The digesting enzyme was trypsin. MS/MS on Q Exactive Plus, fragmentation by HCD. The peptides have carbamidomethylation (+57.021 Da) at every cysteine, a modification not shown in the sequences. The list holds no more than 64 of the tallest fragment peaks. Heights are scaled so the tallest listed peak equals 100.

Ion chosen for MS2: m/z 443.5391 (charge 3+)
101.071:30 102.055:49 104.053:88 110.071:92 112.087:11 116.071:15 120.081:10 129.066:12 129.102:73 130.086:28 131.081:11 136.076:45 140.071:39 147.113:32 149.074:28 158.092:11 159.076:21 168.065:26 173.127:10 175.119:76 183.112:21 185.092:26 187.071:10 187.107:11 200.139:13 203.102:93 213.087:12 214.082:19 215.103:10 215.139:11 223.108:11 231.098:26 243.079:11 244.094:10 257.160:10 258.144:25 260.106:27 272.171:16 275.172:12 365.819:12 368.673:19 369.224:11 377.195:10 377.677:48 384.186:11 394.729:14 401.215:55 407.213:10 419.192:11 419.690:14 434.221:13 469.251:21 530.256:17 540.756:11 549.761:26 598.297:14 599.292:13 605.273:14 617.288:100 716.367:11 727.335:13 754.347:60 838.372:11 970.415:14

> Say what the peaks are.
175.119 y1 +R
401.215 y3 +PE
530.256 y4 +E
617.288 y5 +S
754.347 y6 +H
377.677 y6^2
434.221 y7^2 +L
549.761 y10^2 +GSS
231.098 b2 +TE
158.092 y1-17
384.186 y3-17
368.673 y6-18^2
540.756 y10-18^2
605.273 y11-18^2
213.087 b2-18
203.102 a2
159.076 int(EG-28)
187.071 int(EG)
102.055 imm E
110.071 imm H
112.087 imm R-17

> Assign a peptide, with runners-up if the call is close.
TEGSSLHSEPER [almost certain]

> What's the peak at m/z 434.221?
m/z 434.221 is due to y7^2, that is, the last 7 residues (LHSEPER), charge 2+.

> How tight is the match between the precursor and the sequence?
Calculated m/z: 443.5408; error: -3.7 ppm.

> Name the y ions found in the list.
y1, y3, y4, y5, y6, y7 and y10.

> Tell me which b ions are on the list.
b2.